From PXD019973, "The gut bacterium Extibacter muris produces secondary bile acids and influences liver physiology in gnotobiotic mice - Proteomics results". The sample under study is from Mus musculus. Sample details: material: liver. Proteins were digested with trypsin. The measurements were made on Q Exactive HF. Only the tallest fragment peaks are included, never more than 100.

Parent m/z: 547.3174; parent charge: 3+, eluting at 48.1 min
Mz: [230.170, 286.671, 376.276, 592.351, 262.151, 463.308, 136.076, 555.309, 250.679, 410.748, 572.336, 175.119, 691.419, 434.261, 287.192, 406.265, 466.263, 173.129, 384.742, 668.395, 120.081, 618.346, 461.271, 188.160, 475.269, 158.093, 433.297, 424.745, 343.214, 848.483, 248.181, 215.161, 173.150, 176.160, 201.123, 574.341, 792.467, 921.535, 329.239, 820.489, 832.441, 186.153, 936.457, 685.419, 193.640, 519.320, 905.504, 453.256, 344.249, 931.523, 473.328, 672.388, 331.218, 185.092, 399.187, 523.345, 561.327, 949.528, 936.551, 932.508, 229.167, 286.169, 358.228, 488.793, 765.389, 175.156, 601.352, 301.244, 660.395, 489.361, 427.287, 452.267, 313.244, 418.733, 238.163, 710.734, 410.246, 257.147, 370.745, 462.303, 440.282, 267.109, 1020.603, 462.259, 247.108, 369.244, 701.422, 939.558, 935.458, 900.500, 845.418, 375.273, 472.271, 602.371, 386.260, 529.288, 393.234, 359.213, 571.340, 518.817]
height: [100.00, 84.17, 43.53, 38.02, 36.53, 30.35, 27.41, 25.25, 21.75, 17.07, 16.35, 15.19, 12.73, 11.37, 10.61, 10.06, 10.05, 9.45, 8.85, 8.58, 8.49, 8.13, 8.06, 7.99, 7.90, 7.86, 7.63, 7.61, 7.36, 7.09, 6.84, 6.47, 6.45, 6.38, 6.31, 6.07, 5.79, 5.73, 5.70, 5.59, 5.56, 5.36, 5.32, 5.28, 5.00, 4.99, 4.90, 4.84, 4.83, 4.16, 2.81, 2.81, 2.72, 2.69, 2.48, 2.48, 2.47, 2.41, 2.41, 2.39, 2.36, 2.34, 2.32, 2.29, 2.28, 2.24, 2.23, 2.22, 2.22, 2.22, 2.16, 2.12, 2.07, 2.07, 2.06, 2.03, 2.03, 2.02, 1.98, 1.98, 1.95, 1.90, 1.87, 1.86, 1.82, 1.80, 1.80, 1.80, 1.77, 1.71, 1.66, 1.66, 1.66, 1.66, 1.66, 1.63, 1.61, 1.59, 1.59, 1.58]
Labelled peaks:
230.170: whole tag
286.671: b3 2+
376.276: y1
592.351: y3
463.308: y2
136.076: imm(Y)
555.309: b3-NH3
572.336: b3
691.419: y4
466.263: b6-H2O 2+
173.129: int(TV-CO)
668.395: b4-NH3
475.269: b6 2+
424.745: b5 2+
343.214: b4 2+
848.483: b5
201.123: int(TV)
574.341: y3-H2O
792.467: y5
921.535: a6
820.489: a5
685.419: b4
193.640: b1 2+
931.523: b6-H2O
949.528: b6
932.508: b6-NH3
440.282: b2-NH3
Interpretation: (+229.16)-RADLYTVESK(+229.16) (confidence 0.99)
Modifications: a TMT 6/10/11-plex tag on the N-terminus and a TMT 6/10/11-plex tag on K10
Calculated monoisotopic mass: 1638.9347 Da
Mass error: -2.6 ppm
Explained intensity: 59%
Backbone bonds with an ion: 8 of 9
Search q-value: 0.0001
Residues the ladder does not order: A2-D3